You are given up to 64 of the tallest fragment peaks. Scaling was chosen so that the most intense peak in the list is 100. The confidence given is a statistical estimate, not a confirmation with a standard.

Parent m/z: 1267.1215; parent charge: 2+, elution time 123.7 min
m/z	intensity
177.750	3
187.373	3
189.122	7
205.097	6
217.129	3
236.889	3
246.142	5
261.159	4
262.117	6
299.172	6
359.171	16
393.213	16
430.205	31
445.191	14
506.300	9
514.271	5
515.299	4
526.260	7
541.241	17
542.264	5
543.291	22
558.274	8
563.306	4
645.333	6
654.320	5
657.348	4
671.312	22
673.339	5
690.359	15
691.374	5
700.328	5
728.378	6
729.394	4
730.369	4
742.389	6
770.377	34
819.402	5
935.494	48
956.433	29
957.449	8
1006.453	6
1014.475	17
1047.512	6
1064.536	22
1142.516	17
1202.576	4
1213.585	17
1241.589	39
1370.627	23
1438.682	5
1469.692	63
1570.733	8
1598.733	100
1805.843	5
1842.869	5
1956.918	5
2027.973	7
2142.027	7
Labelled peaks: 189.122 [y2], 205.097 [internal-FG], 246.142 [y3], 261.159 [internal-LF], 262.117 [internal-FN], 299.172 [internal-NAL], 359.171 [internal-PFN], 393.213 [y4], 430.205 [internal-PFNA], 506.300 [y5], 514.271 [a5], 542.264 [b5], 543.291 [internal-PFNAL], 671.312 [b6], 690.359 [internal-PFNALF], 691.374 [y7], 770.377 [b7], 935.494 [y9], 956.433 [b9], 1014.475 [b18^2], 1047.512 [y10-NH3], 1064.536 [y10], 1142.516 [b10], 1213.585 [a11], 1241.589 [b11], 1370.627 [b12], 1469.692 [b13], 1570.733 [a14], 1598.733 [b14], 1842.869 [b16], 1956.918 [b17], 2027.973 [b18]
Possible sequences: {"DRGNVEVGEWVEVEPFNALFGGL": "99%"}
PTMs: none; Formula: C115H169N29O36; Monoisotopic mass: 2532.2285 Da; Precursor mass error: -0.0 ppm; Matched intensity: 80%; Bonds covered: 15 of 22; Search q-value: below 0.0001; Source protein: Molybdopterin molybdenumtransferase (moeA, P12281); Species: Escherichia coli; Residues whose order the peaks leave open: D1-V5, G8-E9, P15-F16, G22-L23

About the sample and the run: The sample analysed here came from Escherichia coli. Benchmark for protein-based stable isotope probing (Protein-SIP) algorithms. Escherichia coli was grown to near-complete labeling on M9 glucose in which 1% or 10% of the glucose was single-carbon (13C2) or fully labeled (13C1-6) 13C glucose, in triplicate cultures. Labeled cells were then mixed with unlabeled cells at fixed ratios (50% to 99% unlabeled) to test quantification of partial labeling. Experimental condition: strain: K-12; material: cell pellet; medium: M9 minimal medium with glucose. The sample was digested using trypsin. The instrument in this experiment was Q Exactive Plus; ions were fragmented by HCD.